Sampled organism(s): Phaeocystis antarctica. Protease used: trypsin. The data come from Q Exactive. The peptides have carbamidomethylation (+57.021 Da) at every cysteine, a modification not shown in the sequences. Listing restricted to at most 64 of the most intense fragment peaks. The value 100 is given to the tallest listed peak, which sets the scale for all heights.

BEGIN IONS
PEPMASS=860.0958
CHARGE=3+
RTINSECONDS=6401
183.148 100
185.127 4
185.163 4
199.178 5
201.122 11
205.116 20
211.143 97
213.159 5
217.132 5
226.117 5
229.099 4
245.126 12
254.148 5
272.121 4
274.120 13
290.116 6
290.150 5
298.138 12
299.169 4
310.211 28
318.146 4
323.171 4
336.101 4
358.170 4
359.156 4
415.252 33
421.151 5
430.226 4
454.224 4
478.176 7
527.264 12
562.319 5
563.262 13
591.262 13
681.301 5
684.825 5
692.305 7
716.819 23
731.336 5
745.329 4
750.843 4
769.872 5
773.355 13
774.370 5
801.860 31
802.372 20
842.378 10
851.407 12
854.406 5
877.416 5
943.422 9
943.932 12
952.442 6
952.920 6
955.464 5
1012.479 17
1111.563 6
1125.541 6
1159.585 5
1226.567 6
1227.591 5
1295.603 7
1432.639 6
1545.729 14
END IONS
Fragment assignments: y2 (205.116), y4 (415.252), y5 (562.319), b3 (274.120), b4 (421.151), b5 (478.176), b6 (591.262), b7 (692.305), b13(2+) (681.301), b14 (1432.639), b14(2+) (716.819), b15 (1545.729), b15(2+) (773.355), b16(2+) (801.860), b17(2+) (851.407), b19(2+) (952.442), b6-CH4SO (527.264), b8-H2O (731.336), b19-H2O(2+) (943.422), b19-NH3(2+) (943.932), a6 (563.262), precursor-NH3(3+) (854.406), int. GVD (272.121), int. NAL (299.169), int. PIV (310.211), int. M(ox)GI (318.146), int. MM(ox)G (336.101), int. GVDS (359.156)
Match: AAMM(ox)GITGM(ox)ITHNALGVDSLFPIVS (60%); else AAM(ox)MGITGM(ox)ITHNALGVDSLFPIVS (40%)
Protein's organism: Phaeocystis antarctica
Measured neutral mass: 2577.266 Da